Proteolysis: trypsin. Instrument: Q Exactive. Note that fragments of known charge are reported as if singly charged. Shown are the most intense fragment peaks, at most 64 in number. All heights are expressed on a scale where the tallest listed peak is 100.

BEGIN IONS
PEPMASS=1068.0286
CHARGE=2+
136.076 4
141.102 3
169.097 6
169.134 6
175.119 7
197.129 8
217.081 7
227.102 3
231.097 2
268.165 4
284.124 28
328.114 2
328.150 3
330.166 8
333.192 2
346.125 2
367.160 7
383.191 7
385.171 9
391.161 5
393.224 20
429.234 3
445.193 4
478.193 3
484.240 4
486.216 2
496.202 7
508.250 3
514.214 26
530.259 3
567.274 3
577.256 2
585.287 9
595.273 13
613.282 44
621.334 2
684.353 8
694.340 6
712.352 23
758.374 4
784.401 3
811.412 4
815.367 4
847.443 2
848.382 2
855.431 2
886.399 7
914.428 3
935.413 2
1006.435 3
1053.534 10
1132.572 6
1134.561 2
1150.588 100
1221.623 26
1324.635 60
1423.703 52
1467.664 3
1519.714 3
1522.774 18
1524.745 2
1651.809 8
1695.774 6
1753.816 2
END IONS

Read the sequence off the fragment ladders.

The precursor has m/z 1068.0286 and charge 2+, which gives a neutral mass of 2134.043 Da.

Starting from water plus a proton (19.018), the y series reads from the C-terminus:
y1 175.119: +156.101 = R
y3 393.224: +218.105 = a gap that may be A + F (this step gives no order)
y4 508.250: +115.026 = D
y5 621.334: +113.084 = L/I
y6 784.401: +163.067 = Y
y7 855.431: +71.030 = A
y9 1053.534: +198.103 = a gap that may be P + T (this step gives no order)
y10 1150.588: +97.054 = P
y11 1221.623: +71.035 = A
y12 1324.635: +103.012 = C
y13 1423.703: +99.068 = V
y14 1522.774: +99.071 = V
y15 1651.809: +129.035 = E
Remainder from the last y ion to MH+: 483.24 = an unassigned stretch

Reading the b ions from the N-terminus, with a proton (1.007) as the start:
b2 197.129: +196.122 = a gap that may be P + V (this step gives no order)
b3 268.165: +71.036 = A
b4 383.191: +115.026 = D
b5 484.240: +101.049 = T
b6 613.282: +129.042 = E
b7 712.352: +99.070 = V
b8 811.412: +99.060 = V
b9 914.428: +103.016 = C

These singly charged ions give only part of the sequence: (196.122 Da)ADTEVVCAP(198.103 Da)AYLD(218.105 Da)R. L is written for L/I.

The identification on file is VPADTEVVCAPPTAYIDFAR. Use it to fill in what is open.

- VP: calculated 196.121, observed 196.122
- PT: calculated 198.100, observed 198.103
- FA: calculated 218.106, observed 218.105
Peptide mass: 2134.040 Da (calculated).

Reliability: near certain
Assigned peaks:
136.076: immonium Y
141.102: int(PA-28)
169.097: int(PA)
169.134: a_2
175.119: y_1
197.129: b_2
217.081: int(DT)
231.097: int(TE)
268.165: b_3
284.124: int(PAD)
328.114: int(DTE-18)
330.166: int(TEV)
346.125: int(DTE)
383.191: b_4
385.171: int(PADT)
393.224: y_3
429.234: int(TEVV)
445.193: int(DTEV)
484.240: b_5
508.250: y_4
514.214: int(PADTE)
530.259: int(PPTAY)
585.287: a_6
595.273: b_6-18
613.282: b_6
621.334: y_5
684.353: a_7
694.340: b_7-18
712.352: b_7
784.401: y_6
811.412: b_8
855.431: y_7
914.428: b_9
1053.534: y_9
1132.572: y_10-18
1150.588: y_10
1221.623: y_11
1324.635: y_12
1423.703: y_13
1522.774: y_14
1651.809: y_15